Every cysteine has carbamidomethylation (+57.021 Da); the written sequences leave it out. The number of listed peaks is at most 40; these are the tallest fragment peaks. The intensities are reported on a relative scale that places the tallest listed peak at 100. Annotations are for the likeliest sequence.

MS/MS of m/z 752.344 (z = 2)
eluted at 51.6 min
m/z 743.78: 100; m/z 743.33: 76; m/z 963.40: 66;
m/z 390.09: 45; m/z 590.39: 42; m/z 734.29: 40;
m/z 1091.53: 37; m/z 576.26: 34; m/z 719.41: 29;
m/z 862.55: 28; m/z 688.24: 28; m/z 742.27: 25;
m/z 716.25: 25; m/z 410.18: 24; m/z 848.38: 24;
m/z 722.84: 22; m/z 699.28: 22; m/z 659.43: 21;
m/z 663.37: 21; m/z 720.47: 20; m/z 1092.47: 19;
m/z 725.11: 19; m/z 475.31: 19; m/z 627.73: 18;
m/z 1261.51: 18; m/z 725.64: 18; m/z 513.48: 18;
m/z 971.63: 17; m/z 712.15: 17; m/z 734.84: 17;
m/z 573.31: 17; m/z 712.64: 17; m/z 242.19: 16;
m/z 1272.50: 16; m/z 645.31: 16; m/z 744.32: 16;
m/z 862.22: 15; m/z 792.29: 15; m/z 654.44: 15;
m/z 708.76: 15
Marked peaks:
mz,ion
390.09,y4
590.39,y6 +EA
719.41,y7 +E
848.38,y8 +E
963.40,y9 +D
1091.53,y10 +Q
1261.51,y12 +GL
1272.50,b12
573.31,y6-NH3
743.78,precursor-H2O++
1092.47,y10 M+1
ID: LEGLQDEEEASAGR (firm)
Explained intensity: 39%; Protein's organism: Prymnesium parvum; Neutral mass: 1502.673 Da; Order taken from the database: L1-E2, G3-L4, E9-A10, S11-A12, G13-R14

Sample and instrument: This sample is of Prymnesium parvum origin. The sample: strain: 12B1; material: lyophilized cell pellet; extract: tryptic peptides (urea/SDS lysate). Proteolysis was carried out with trypsin. Data were collected with CID fragmentation on Orbitrap Fusion. Expect fragment mass errors of up to 0.5 m/z.